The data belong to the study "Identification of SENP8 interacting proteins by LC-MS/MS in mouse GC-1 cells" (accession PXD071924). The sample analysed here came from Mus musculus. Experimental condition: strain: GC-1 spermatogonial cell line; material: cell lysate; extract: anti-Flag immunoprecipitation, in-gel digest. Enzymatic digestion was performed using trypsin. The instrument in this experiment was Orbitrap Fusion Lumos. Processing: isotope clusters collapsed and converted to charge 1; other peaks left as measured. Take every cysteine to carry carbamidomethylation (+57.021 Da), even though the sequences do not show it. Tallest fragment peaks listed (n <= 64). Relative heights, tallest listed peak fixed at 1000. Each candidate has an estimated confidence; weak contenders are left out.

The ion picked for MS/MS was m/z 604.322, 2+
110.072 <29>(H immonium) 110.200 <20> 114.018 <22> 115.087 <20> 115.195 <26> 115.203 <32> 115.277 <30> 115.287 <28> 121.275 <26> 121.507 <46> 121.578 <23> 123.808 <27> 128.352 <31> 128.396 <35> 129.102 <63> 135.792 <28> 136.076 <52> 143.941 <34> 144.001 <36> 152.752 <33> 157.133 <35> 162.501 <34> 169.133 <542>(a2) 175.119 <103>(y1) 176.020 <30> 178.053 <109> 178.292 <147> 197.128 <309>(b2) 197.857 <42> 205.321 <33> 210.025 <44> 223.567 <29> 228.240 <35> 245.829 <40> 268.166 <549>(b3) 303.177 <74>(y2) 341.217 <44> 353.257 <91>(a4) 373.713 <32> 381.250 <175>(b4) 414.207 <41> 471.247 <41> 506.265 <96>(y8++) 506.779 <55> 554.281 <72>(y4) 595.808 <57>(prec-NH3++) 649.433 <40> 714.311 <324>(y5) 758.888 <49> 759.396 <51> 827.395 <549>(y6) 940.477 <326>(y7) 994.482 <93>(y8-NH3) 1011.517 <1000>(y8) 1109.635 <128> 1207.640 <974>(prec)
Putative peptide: (+26.02)-AVAILCNHQR
How sure: moderate, 80%
Close rivals: none close